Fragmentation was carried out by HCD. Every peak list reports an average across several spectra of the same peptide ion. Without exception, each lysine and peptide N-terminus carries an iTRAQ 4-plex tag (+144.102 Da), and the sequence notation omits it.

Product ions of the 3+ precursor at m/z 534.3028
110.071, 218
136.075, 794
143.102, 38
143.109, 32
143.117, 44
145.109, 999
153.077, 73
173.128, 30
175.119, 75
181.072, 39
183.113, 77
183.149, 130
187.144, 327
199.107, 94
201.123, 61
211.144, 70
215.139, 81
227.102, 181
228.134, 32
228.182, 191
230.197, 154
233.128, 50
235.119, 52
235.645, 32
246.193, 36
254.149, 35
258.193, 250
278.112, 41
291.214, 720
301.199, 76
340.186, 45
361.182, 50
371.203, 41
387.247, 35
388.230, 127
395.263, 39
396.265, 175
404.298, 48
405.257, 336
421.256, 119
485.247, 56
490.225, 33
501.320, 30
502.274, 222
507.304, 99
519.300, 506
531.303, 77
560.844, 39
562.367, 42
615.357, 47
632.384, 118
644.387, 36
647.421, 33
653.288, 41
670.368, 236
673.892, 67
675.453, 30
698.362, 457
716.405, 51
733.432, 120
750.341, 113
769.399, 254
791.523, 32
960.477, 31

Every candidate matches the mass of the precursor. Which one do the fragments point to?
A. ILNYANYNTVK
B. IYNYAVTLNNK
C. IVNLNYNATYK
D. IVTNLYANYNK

It's B: IYNYAVTLNNK.

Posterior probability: 0.99
Interpreted peaks: 136.075 [immonium Y], 145.109 [whole tag], 173.128 [internal VT-CO], 183.113 [internal VT-H2O], 187.144 [internal TL-CO], 201.123 [internal VT], 215.139 [internal TL], 228.134 [internal LN], 230.197 [a(1)], 258.193 [b(1)], 278.112 [internal YN], 291.214 [y(1)], 387.247 [y(2)-H2O], 388.230 [y(2)-NH3], 405.257 [y(2)], 421.256 [b(2)], 502.274 [y(3)-NH3], 507.304 [a(3)], 519.300 [y(3)], 615.357 [y(4)-NH3], 632.384 [y(4)], 670.368 [a(4)], 698.362 [b(4)], 716.405 [y(5)-NH3], 733.432 [y(5)], 769.399 [b(5)]